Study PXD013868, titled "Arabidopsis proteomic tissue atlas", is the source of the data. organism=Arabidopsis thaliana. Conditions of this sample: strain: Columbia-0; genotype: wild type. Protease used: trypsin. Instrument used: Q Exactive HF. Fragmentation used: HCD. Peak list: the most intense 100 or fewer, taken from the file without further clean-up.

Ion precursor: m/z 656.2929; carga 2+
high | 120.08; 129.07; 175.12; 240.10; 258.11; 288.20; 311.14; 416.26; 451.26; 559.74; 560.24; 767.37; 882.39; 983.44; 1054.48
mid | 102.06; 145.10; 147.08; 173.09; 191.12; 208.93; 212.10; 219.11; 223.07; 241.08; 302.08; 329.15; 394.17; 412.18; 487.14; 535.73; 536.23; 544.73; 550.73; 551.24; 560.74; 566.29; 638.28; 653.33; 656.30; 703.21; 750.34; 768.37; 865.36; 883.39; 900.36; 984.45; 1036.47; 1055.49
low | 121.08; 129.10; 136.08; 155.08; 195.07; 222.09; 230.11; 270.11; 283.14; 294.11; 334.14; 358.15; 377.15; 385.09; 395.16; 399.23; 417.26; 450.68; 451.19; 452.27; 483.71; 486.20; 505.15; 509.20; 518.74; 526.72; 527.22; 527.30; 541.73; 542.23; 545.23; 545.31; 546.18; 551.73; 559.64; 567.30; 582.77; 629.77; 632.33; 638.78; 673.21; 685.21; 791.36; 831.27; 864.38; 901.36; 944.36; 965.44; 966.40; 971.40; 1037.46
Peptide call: EQATDNSDYLR 0.99
PTMs: none; Molecular formula: C53H82N16O23; Calculated monoisotopic mass: 1310.5739 Da; Error: -2.0 ppm; Explained intensity: 51%; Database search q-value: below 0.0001; Order not fixed by the main ion series: E1-Q2
What each peak is: a1 102.06 | imm. Y 136.08 | int. AT-CO 145.10 | int. AT-H2O 155.08 | int. AT 173.09 | y1 175.12 | a2 230.11 | b2-H2O 240.10 | b2-NH3 241.08 | b2 258.11 | y2 288.20 | b3-H2O 311.14 | b3 329.15 | b4-H2O 412.18 | y3 451.26 | y3 M+1 452.27 | y8-NH3(2+) 483.71 | y9-H2O(2+) 518.74 | b5-H2O 527.22 | y4 566.29 | y4 M+1 567.30 | y10-H2O(2+) 582.77 | y5 653.33 | y6-NH3 750.34 | y6 767.37 | y6 M+1 768.37 | y7-H2O 864.38 | y7-NH3 865.36 | y7 882.39 | y7 M+1 883.39 | y8-H2O 965.44 | y8-NH3 966.40 | y8 983.44 | y8 M+1 984.45 | y9-H2O 1036.47 | y9-NH3 1037.46 | y9 1054.48 | y9 M+1 1055.49